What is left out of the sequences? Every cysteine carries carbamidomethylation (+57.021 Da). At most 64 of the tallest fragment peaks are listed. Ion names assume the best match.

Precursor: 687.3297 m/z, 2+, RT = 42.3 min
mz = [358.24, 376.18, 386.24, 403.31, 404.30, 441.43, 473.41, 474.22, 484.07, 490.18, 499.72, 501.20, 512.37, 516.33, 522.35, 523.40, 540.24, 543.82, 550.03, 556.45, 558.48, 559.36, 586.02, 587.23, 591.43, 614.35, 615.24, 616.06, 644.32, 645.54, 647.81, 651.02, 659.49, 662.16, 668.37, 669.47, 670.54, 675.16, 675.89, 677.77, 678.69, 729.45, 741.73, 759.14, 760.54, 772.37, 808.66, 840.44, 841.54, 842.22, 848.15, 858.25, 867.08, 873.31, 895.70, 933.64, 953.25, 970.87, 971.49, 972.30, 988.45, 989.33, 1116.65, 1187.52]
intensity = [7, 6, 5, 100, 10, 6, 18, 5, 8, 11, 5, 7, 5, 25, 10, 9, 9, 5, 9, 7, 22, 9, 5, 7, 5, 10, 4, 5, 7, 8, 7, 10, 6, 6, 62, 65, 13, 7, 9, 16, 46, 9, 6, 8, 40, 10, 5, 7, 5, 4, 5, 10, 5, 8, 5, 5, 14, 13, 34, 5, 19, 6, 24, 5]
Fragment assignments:
| m/z | ion |
|---|---|
| 403.31 | y3 |
| 516.33 | y4 |
| 645.54 | y5 |
| 760.54 | y6 |
| 988.45 | y8 |
| 1116.65 | y9 |
| 1187.52 | y10 |
| 501.20 | b4 |
| 614.35 | b5 |
| 729.45 | b6 |
| 858.25 | b7 |
| 971.49 | b8 |
| 550.03 | y9-H2O++ |
| 840.44 | b7-H2O |
| 358.24 | a3 |
| 473.41 | a4 |
| 678.69 | precursor-H2O++ |
| 404.30 | y3 M+1 |
| 615.24 | b5 M+1 |
| 841.54 | b7-H2O M+1 |
| 972.30 | b8 M+1 |
| 989.33 | y8 M+1 |
ID: WAQDLDEIPMR, 99%
Modified residues: none
Molecular formula: C60H92N16O19S
Mass error: +0.2 ppm
Intensity explained: 48%
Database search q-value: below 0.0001
Measured neutral mass: 1372.645 Da
Order taken from the database: P9-R11

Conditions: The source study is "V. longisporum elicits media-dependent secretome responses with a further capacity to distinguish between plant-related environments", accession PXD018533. Taxon: Verticillium longisporum. Sample conditions: strain: Vl43; material: culture supernatant (exoproteome); medium: simulated xylem medium; time: 4 days in test medium after 4 days pre-culture. The protease here was trypsin. The mass spectrometer used was LTQ Orbitrap Velos, with CID as the fragmentation method. Fragment m/z values are accurate only to about 0.5.